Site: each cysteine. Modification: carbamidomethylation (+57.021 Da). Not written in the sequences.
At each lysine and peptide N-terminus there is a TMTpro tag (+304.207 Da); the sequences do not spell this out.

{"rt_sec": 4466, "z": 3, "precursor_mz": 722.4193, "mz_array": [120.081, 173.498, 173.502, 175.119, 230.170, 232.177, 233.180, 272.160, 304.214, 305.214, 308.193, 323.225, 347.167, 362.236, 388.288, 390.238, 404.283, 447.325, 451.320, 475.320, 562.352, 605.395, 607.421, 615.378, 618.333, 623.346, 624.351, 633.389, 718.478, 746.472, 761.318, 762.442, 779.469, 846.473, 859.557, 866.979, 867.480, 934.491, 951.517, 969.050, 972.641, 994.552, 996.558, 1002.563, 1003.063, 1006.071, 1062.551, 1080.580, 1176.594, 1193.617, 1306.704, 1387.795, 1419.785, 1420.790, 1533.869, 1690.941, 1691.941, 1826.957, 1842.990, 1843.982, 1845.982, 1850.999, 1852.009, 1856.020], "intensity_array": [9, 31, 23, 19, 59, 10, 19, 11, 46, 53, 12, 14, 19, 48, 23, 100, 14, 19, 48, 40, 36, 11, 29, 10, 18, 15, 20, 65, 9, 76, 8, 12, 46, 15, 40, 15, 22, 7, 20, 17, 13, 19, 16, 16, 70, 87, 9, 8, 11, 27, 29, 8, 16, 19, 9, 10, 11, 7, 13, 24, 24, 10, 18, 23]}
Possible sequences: {"GISALLLNQGDGDRK": "99%"}
Modified residues: only the fixed ones
Theoretical neutral mass: 2164.2461 Da
Explained intensity: 54%
Bonds covered: 11 of 14
Residues the ladder does not order: N8-Q9, G10-D11, G12-D13
Peak labels:
390.238: y4^2
746.472: b5
633.389: b4
305.214: cleaved tag
451.320: y1
362.236: b1
304.214: y2^2
779.469: y4
475.320: b2
859.557: b6
562.352: b3
1306.704: y9
607.421: y2
1193.617: y8
951.517: y6
1420.790: y10 M+1
447.325: a2
1419.785: y10
972.641: b7
762.442: y4-NH3
1691.941: y13 M+1
272.160: int(ISA)
1176.594: y8-NH3
605.395: a4
615.378: b4-H2O
1690.941: y13
718.478: a5
1062.551: y7-NH3
934.491: y6-NH3

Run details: Organism(s): Rattus norvegicus. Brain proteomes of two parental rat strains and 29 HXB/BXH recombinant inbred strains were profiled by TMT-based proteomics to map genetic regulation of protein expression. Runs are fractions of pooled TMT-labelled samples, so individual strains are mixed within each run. Peptides were produced with trypsin as the protease. The instrument in this experiment was Orbitrap Fusion; ions were fragmented by HCD.